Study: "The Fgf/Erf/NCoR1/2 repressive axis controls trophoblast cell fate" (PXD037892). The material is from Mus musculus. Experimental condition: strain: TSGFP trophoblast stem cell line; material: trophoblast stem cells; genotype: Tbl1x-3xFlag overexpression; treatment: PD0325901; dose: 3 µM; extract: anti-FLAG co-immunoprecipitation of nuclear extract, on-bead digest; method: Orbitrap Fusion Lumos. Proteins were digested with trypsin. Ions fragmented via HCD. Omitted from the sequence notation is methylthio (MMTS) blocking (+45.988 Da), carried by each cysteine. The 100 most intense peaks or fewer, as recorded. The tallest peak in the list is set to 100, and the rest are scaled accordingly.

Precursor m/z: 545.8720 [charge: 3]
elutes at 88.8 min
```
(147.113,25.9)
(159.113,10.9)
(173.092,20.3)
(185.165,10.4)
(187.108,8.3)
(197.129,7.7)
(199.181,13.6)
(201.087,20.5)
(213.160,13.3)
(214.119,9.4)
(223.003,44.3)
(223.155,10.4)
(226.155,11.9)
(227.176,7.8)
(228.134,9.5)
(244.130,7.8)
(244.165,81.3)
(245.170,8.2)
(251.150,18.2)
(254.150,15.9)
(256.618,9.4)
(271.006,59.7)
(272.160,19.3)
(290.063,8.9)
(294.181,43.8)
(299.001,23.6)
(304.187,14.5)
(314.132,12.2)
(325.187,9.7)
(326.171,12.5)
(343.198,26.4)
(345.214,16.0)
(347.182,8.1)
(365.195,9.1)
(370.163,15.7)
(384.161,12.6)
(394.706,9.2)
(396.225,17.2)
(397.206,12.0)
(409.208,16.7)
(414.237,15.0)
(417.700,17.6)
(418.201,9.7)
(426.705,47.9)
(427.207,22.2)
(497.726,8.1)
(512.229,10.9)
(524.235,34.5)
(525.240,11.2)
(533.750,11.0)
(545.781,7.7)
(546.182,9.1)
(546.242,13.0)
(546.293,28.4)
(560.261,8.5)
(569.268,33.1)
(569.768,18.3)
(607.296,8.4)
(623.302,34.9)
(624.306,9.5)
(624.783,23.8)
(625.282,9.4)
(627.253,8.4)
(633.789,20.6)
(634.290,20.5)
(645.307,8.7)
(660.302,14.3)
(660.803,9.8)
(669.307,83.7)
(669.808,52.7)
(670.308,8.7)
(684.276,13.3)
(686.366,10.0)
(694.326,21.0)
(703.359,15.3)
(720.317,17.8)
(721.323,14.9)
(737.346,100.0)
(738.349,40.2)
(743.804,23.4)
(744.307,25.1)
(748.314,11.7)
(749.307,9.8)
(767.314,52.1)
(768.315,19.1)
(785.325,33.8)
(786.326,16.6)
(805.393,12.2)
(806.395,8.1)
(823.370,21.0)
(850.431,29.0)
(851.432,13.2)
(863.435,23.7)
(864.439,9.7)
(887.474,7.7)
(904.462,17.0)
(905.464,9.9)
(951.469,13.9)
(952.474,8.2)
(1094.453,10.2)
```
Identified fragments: 147.113 y1, 244.165 y2, 345.214 y3, 607.296 y5, 694.326 y6, 823.370 y7, 951.469 y8, 533.750 y9^2+, 569.268 y10^2+, 633.789 y11^2+, 669.307 y12^2+, 743.804 y13^2+, 299.001 b2, 226.155 y2-H2O, 560.261 y10-H2O^2+, 624.783 y11-H2O^2+, 660.302 y12-H2O^2+, 271.006 a2, 245.170 y2 iso1, 569.768 y10^2+ iso1, 625.282 y11-H2O^2+ iso1, 634.290 y11^2+ iso1, 660.803 y12-H2O^2+ iso1, 669.808 y12^2+ iso1, 670.308 y12^2+ iso2, 744.307 y13^2+ iso1, 952.474 y8 iso1
Interpretation: CCAEADKESCLTPK 99%
Modified residues: only the fixed ones; Elemental formula: C62H106N16O23S6; Calculated mass: 1634.5941 Da; Share of listed intensity explained: 34%; Cleavages seen: 12 of 13; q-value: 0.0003; Neutral mass: 1634.594 Da; Peptide ends: one end was not made by the enzyme; Order not fixed by the main ion series: C10-L11